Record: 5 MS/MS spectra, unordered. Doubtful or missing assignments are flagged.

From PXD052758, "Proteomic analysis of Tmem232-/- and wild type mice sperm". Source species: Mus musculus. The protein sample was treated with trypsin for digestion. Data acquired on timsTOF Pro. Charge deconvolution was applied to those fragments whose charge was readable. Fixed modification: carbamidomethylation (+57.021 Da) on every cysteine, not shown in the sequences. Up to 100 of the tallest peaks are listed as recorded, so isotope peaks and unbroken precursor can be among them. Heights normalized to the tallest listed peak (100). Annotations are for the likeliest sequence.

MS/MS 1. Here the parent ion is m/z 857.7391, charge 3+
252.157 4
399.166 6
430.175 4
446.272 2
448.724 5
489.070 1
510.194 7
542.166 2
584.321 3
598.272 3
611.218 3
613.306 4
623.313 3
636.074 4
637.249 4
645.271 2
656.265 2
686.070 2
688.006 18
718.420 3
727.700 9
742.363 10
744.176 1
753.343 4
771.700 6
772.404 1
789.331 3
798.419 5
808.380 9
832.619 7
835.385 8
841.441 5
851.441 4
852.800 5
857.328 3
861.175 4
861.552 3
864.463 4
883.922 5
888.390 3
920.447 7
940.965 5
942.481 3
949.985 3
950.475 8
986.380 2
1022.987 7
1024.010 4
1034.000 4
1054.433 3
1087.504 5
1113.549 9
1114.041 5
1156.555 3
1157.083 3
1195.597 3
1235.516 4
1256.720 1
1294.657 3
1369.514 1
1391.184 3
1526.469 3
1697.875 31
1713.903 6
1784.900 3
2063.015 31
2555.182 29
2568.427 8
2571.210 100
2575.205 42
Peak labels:
| m/z | ion |
|---|---|
| 446.272 | y4 |
| 798.419 | y8 |
| 772.404 | y14^2 |
| 1697.875 | y16 +PG |
| 1784.900 | y17 +S |
| 949.985 | y18^2 +N |
| 1156.555 | y21^2 +SYY |
| 510.194 | b5 |
| 753.343 | b14^2 |
| 940.965 | y18-H2O^2 |
| 1022.987 | y19-NH3^2 |
| 2571.210 | precursor |
Candidate sequences:
* AGMSYYNSPGLHVQHMGASHGITR - good
Mass error: +1.9 ppm | Taxon: Mus musculus | Neutral mass: 2570.195 Da | Residues whose order the peaks leave open: A1-M3, S4-Y5, P9-G10, L11-Q14, H15-M16, G17-H20, G21-R24

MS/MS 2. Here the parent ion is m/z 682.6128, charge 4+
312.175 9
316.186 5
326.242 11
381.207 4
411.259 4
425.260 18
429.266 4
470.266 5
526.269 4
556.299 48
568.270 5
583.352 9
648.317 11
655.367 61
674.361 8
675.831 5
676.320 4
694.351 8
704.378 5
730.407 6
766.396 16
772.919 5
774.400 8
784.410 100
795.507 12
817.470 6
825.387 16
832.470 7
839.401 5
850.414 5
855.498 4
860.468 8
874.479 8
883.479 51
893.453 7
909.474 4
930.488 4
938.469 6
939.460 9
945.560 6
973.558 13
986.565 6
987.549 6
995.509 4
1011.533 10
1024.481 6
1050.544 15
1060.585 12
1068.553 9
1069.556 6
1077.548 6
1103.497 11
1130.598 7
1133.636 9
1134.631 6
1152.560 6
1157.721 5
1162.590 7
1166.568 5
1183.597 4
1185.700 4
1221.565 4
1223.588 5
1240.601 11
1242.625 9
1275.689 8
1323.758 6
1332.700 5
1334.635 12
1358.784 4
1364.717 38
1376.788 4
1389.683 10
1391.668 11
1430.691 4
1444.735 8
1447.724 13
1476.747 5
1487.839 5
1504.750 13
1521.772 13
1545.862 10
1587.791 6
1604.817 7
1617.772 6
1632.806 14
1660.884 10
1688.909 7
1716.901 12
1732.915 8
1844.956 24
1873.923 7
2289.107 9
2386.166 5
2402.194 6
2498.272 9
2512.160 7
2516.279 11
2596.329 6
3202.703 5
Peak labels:
| m/z | ion |
|---|---|
| 312.175 | y2 +HR |
| 425.260 | y3 +L |
| 556.299 | y4 +M |
| 655.367 | y5 +V |
| 784.410 | y6 +E |
| 883.479 | y7 +V |
| 1011.533 | y8 +Q |
| 1068.553 | y9 +G |
| 1183.597 | y10 +N[Deamidated] |
| 1240.601 | y11 +G |
| 2289.107 | y21 |
| 2402.194 | y22 +L |
| 326.242 | b3 +LVL |
| 795.507 | b7 |
| 1185.700 | b11 |
| 1487.839 | b14 +SSQ |
| 772.919 | b15^2 +G |
| 1716.901 | b17 +N[Deamidated]G |
| 1844.956 | b18 +Q |
| 766.396 | y6-H2O |
| 1050.544 | y9-H2O |
| 526.269 | y9-NH3^2 |
| 1166.568 | y10-NH3 |
| 1223.588 | y11-NH3 |
| 675.831 | y12-H2O^2 |
| 676.320 | y12-NH3^2 |
| 2498.272 | y23-NH3 |
| 2596.329 | y24-H2O |
| 1077.548 | b21-H2O^2 |
| 1688.909 | a17 |
| 470.266 | int LAER |
| 1069.556 | y9 13C |
Candidate sequences:
* LVLLAERPHGVSSQGN[Deamidated]GQVEVMLHR - firm
Mass error: -2.4 ppm | Taxon: Mus musculus | Neutral mass: 2726.422 Da | Residues whose order the peaks leave open: L1-L3, A5-R7, P8-V11, S12-Q14, H24-R25

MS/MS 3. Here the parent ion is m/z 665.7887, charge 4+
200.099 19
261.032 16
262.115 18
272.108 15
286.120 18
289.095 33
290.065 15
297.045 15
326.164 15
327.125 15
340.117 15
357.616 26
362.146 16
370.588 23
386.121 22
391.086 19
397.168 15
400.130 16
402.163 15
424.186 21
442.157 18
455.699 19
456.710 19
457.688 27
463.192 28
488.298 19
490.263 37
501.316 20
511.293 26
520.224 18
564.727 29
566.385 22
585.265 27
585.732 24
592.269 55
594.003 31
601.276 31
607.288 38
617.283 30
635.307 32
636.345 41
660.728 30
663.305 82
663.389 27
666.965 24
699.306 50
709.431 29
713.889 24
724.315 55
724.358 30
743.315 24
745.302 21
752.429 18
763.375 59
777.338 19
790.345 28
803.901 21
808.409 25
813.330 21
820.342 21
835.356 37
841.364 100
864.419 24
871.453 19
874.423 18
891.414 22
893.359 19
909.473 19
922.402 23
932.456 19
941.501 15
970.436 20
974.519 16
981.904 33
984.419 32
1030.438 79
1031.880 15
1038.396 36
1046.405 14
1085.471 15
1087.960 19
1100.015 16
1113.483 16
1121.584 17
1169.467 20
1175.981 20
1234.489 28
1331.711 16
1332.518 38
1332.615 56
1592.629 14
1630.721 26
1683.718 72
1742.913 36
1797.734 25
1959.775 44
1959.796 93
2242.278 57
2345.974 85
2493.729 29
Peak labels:
| m/z | ion |
|---|---|
| 922.402 | y8 |
| 841.364 | y14^2 |
| 1959.796 | y16 +YD |
| 601.276 | b5 |
Candidate sequences:
* LAQCQVYDMRPEMDSHGMFGMR with an M+1 precursor - tentative
Neutral mass: 2659.126 Da (M+1 peak)

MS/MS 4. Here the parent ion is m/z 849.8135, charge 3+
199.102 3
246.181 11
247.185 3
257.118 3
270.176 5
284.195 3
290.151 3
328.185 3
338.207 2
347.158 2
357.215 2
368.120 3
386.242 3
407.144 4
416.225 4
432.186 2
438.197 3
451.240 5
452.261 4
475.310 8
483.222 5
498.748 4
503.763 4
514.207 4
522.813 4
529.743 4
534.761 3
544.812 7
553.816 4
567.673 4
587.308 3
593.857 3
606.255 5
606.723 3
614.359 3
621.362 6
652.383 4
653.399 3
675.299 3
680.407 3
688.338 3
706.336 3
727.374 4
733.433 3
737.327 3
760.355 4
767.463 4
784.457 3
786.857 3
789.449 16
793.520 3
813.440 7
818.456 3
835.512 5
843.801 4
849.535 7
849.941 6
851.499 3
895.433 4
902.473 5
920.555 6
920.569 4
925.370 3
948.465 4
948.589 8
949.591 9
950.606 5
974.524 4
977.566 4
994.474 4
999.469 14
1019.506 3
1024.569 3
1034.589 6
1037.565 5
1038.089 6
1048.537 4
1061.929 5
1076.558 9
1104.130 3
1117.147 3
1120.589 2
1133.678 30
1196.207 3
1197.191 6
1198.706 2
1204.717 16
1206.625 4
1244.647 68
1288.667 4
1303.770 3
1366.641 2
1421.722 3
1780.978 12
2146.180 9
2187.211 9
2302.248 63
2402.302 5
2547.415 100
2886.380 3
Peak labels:
| m/z | ion |
|---|---|
| 246.181 | y2 +VK |
| 767.463 | y7 |
| 1076.558 | y10 +ASE[Cation:Na] |
| 1244.647 | y12 +PA |
| 835.512 | b9 |
| 948.589 | b10 +L |
| 1133.678 | b12 +QG |
| 1204.717 | b13 +A |
| 1303.770 | b14 +V |
| 652.383 | b14^2 |
| 1780.978 | b19 |
| 1037.565 | b22^2 +PPV |
| 2187.211 | b23 +L |
| 2302.248 | b24 +D |
| 451.240 | y8-NH3^2 |
| 727.374 | y15-H2O^2 |
| 593.857 | b13-H2O^2 |
| 843.801 | precursor-H2O^3 |
| 2547.415 | precursor |
| 328.185 | int VLD |
| 621.362 | int PPVLDV |
| 247.185 | y2 13C |
| 949.591 | b10 13C |
Candidate sequences:
* GVAGALRPLLQGAVPAASEPPVLDVK and a sodium ion in place of a proton (+21.982 Da), position not fixed by the fragments - tentative
Neutral mass: 2546.419 Da

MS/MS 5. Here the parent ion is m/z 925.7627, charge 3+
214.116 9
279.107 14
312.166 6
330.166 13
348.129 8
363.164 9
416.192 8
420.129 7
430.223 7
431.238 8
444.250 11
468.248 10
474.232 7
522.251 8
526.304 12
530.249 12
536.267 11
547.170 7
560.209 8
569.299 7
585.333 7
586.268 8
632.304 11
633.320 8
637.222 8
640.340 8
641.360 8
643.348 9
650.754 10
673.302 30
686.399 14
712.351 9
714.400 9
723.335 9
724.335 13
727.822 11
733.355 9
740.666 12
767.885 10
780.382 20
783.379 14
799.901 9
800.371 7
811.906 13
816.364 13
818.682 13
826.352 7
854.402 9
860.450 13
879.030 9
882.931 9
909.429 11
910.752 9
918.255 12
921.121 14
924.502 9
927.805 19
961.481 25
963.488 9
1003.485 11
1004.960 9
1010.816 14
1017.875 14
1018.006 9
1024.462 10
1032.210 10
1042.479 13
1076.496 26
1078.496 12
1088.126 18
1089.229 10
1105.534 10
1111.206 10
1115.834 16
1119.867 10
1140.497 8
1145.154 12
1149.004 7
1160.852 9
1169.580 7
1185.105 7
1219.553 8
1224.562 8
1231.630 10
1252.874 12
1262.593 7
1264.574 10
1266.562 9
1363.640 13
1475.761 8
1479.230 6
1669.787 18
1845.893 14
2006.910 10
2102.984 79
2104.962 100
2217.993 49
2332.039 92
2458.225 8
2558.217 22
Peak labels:
| m/z | ion |
|---|---|
| 526.304 | y4 |
| 800.371 | y7 +CGG |
| 474.232 | y8^2 +F |
| 1076.496 | y9 +E |
| 1262.593 | y11 +SV |
| 1363.640 | y12 +T |
| 1845.893 | y18 |
| 2102.984 | y20 +PC |
| 2217.993 | y21 +D |
| 330.166 | b3 +SEL |
| 673.302 | b6 +LDD |
| 312.166 | y6-NH3^2 |
Candidate sequences:
* SELLDDPCGPAGSLTSVEFCGGTHLR - good
Mass error: +0.8 ppm | Taxon: Mus musculus | Neutral mass: 2774.266 Da | Residues whose order the peaks leave open: S1-L3, L4-D5, P7-C8, G9-L14, S16-V17, C20-G22, T23-R26